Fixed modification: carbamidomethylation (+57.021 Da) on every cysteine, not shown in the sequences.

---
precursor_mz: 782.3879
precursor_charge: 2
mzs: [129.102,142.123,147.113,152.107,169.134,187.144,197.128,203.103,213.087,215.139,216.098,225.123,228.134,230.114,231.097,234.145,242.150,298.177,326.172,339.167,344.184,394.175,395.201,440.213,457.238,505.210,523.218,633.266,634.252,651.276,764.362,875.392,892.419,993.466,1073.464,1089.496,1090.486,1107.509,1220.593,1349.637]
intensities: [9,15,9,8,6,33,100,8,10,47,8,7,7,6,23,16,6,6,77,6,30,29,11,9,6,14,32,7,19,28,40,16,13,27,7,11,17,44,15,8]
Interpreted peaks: [(129.102, "y1-H2O"), (147.113, "y1"), (187.144, "a2"), (197.128, "b2-H2O"), (203.103, "internal-TE-CO"), (213.087, "internal-TE-H2O"), (215.139, "b2"), (216.098, "internal-NT"), (228.134, "internal-IN"), (230.114, "internal-TQ"), (231.097, "internal-TE"), (234.145, "y2"), (242.150, "internal-QL"), (326.172, "b3-H2O"), (344.184, "b3"), (394.175, "y3"), (457.238, "internal-INTQ"), (505.210, "y4-H2O"), (523.218, "y4"), (633.266, "y5-H2O"), (634.252, "y5-NH3"), (651.276, "y5"), (764.362, "y6"), (875.392, "y7-NH3"), (892.419, "y7"), (993.466, "y8"), (1089.496, "y9-H2O"), (1090.486, "y9-NH3"), (1107.509, "y9"), (1220.593, "y10"), (1349.637, "y11")]
Possible sequences:
1. LTEINTQLQECSK 99%
PTMs: only the fixed ones
Molecular formula: C64H110N18O25S
Calculated mass: 1562.7610 Da
Bond coverage: 11 of 12
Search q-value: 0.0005
Taxon: Spodoptera frugiperda
Precursor neutral mass: 1562.761 Da

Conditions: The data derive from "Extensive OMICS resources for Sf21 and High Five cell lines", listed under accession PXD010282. Organisms in this study: Spodoptera frugiperda and Trichoplusia ni. Sample conditions: strain: Sf21; material: cells; extract: tryptic peptides, high pH reversed-phase prefractionated; method: MaxQuant Andromeda peak list, HCD FTMS. Proteolysis: trypsin. Multiply charged fragments may be listed at their singly charged m/z, since the data were charge-deconvoluted.